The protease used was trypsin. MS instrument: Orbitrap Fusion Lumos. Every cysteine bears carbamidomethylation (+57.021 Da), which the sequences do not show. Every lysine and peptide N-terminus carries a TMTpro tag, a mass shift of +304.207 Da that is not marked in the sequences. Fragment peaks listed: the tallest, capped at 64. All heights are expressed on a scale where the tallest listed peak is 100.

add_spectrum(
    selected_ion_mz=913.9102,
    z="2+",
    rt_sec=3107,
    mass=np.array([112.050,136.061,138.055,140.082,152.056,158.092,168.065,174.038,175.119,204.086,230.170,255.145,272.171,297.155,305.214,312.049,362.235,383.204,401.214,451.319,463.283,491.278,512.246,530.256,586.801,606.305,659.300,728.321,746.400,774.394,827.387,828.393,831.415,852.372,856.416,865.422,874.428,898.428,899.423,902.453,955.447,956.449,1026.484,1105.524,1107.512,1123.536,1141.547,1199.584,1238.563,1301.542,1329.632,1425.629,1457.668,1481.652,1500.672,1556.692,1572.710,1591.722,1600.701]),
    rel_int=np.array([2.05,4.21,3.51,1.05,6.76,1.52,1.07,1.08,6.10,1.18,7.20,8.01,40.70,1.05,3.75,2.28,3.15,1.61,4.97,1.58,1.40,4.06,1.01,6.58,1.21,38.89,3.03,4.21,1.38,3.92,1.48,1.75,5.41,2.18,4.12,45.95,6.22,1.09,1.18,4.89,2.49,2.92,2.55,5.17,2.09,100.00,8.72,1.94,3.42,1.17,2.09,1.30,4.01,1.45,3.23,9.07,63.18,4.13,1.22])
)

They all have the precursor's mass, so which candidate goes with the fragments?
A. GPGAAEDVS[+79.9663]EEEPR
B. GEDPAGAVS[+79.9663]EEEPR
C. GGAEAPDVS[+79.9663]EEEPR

Answer: B

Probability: 99%
Labelled peaks: 1123.54 y11-H3PO4 | 272.17 y2 | 606.31 b3 | 255.15 y2-NH3 | 530.26 y4 | 175.12 y1 | 831.42 b6 | 401.21 y3 | 902.45 b7 | 728.32 y6-H3PO4 | 491.28 b2 | 1457.67 b12-H3PO4 | 774.39 b5 | 305.21 whole tag | 1238.56 y12-H3PO4 | 362.24 b1 | 659.30 y5 | 956.45 y9-H3PO4 isotope | 1026.48 y10-H3PO4 | 955.45 y9-H3PO4 | 1199.58 b10-H3PO4 | 383.20 y3-H2O | 158.09 y1-NH3 | 827.39 y7-H3PO4 | 463.28 a2 | 746.40 a5 | 899.42 y8-H3PO4 isotope | 898.43 y8-H3PO4 | 297.16 internal-PAGA | 512.25 y4-H2O